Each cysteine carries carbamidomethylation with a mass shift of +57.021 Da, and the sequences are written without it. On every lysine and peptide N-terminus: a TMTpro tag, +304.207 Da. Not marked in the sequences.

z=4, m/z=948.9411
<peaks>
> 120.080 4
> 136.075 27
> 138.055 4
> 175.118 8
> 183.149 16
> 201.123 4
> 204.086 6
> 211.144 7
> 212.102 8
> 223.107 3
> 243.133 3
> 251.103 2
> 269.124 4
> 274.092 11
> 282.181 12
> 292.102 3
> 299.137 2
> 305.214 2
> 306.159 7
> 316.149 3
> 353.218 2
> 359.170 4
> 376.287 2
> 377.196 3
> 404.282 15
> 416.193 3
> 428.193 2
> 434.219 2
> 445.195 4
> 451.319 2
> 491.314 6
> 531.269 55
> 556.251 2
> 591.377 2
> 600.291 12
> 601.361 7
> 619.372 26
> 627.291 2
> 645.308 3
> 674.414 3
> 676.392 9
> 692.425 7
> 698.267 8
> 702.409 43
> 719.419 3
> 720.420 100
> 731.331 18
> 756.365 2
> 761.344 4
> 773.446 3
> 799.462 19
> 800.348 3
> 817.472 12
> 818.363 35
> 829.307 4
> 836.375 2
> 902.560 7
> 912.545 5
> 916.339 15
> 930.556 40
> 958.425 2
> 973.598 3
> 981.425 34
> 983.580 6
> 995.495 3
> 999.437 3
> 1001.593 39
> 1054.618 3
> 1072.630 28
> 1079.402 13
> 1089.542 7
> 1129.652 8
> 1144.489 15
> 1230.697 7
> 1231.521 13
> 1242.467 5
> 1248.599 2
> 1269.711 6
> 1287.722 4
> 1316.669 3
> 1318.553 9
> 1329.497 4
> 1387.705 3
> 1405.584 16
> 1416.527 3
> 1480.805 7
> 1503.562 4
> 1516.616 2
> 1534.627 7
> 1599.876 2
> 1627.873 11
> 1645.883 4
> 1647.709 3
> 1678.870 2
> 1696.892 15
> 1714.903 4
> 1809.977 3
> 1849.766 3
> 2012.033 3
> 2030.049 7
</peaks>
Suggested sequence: VSQTPIAAGTGPNFSLSDLESSSYYSMS[+79.9663]PGAMR
ID confidence: very strong, 99%
Elemental formula: C154[13C]7H252N39[15N]2O58PS2
Mass error: -0.8 ppm
Bond coverage: 25 of 32
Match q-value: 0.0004
From protein: Nuclear factor 1 A-type (Nfia, P09414)
Protein positions: 231-263
Species: Rattus norvegicus
Order taken from the database: P12-F14, S15-E20
Interpreted peaks: y1 (175.12) | y2 (306.16) | y3 (377.20) | y4 (434.22) | y5 (531.27) | y6 (698.27) | y7 (829.31) | y8 (916.34) | y9 (1079.40) | y10 (1242.47) | y11 (1329.50) | y12 (1416.53) | y13 (1503.56) | b1 (404.28) | b2 (491.31) | b3 (619.37) | b4 (720.42) | b5 (817.47) | b6 (930.56) | b7 (1001.59) | b8 (1072.63) | b9 (1129.65) | b10 (1230.70) | b11 (1287.72) | b14 (1645.88) | y6-H3PO4 (600.29) | y7-H3PO4 (731.33) | y8-H3PO4 (818.36) | y9-H3PO4 (981.43) | y10-H3PO4 (1144.49) | y11-H3PO4 (1231.52) | y12-H3PO4 (1318.55) | y13-H3PO4 (1405.58) | y14-H3PO4 (1534.63) | y15-H3PO4 (1647.71) | y17-H3PO4 (1849.77) | b3-H2O (601.36) | b4-H2O (702.41) | b5-H2O (799.46) | b6-H2O (912.55) | b7-H2O (983.58) | b8-H2O (1054.62) | b11-H2O (1269.71) | b13-H2O (1480.81) | b14-H2O (1627.87) | b15-H2O (1714.90) | b18-H2O (2030.05) | a1 (376.29) | a3 (591.38) | a4 (692.43) | a6 (902.56) | a7 (973.60) | int(PI-CO) (183.15) | int(SL) (201.12) | int(PI) (211.14) | int(PN) (212.10) | int(SY-CO) (223.11) | int(LE) (243.13) | int(SY) (251.10) | int(GPN) (269.12) | int(PIA) (282.18) | int(LSD) (316.15) | int(PIAA) (353.22) | int(PNF) (359.17) | int(GPNF) (416.19) | int(SDLE) (445.20) | immonium F (120.08) | immonium Y (136.08) | intact tag (305.21)

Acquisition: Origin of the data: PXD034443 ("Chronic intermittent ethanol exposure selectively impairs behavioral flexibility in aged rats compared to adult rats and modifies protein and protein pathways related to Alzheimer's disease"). Organism(s): Rattus norvegicus. The protein sample was treated with trypsin for digestion. Spectra from Q Exactive HF.